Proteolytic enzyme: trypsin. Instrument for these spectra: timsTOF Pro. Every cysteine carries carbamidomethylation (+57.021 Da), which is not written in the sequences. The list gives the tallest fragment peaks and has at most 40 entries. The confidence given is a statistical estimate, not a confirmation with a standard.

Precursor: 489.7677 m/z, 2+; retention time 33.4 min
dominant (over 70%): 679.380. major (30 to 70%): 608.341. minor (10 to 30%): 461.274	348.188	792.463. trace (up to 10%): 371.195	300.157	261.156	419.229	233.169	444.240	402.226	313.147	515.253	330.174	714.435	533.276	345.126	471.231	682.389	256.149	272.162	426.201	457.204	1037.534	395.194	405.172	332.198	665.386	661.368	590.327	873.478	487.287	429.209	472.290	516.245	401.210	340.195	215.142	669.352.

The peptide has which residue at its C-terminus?
That is lysine (K).

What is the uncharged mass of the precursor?
977.521 Da. Working: subtract the proton mass 1.00728 from the m/z, then multiply by 2.

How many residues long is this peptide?
Residues: 9.

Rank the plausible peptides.
DAIAFISNK
Conf.: confident

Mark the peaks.
679.380 [y6+] | 608.341 [y5+] | 461.274 [y4+] | 348.188 [y3+] | 792.463 [y7+] | 371.195 [b4+] | 300.157 [b3+] | 261.156 [y2+] | 419.229 [internal AFIS] | 444.240 [y4-NH3+] | 330.174 [y3-H2O+] | 272.162 [a3+] | 332.198 [internal IAF] | 661.368 [y6-H2O+] | 590.327 [y5-H2O+] | 340.195 [y6++]

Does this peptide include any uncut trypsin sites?
Count: 0.

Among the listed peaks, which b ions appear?
b3 and b4.

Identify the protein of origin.
Phosphate ABC transporter substrate-binding protein, PhoT family (SAMN05444388_1118, A0A1M7ESP7), residues 117 to 125.

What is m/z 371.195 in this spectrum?
For m/z 371.195, the assignment is b4+: the first 4 residues (DAIA), charge 1+.